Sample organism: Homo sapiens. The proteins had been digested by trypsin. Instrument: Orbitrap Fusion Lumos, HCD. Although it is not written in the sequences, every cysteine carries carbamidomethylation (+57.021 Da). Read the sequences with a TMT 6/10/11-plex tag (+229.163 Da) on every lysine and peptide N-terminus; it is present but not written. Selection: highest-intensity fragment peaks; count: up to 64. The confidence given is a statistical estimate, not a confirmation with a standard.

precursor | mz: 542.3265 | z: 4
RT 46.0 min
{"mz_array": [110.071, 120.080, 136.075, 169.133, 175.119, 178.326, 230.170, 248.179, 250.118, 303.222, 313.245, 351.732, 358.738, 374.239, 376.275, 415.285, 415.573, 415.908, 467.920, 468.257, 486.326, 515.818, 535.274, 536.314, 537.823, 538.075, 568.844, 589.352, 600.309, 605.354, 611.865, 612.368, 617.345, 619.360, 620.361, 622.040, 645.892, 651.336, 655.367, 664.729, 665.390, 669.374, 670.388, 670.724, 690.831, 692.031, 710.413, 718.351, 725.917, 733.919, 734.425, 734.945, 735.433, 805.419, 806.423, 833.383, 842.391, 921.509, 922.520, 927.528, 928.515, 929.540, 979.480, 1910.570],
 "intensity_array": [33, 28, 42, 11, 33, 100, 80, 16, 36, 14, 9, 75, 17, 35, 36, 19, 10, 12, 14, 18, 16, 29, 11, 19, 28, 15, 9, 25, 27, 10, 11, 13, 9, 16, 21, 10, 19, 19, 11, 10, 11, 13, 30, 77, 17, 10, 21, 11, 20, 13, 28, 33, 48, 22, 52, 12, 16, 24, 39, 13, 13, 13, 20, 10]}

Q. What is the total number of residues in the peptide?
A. Number of residues: 12.

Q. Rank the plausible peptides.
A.
1) KELNSFLESQKR (99%)

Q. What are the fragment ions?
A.
imm. F: 120.080
y1: 175.119
intact tag: 230.170
b2++: 358.738
y4++: 374.239
b3++: 415.285
b5++: 515.818
prec-H2O++++: 537.823
prec-NH3++++: 538.075
y7++: 568.844
b6++: 589.352
b7++: 645.892
b11+++: 664.729
y9++: 669.374
b8++: 710.413
y10++: 725.917

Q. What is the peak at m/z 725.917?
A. At m/z 725.917 the ion is y10++, which denotes the last 10 residues (LNSFLESQKR), charge 2+.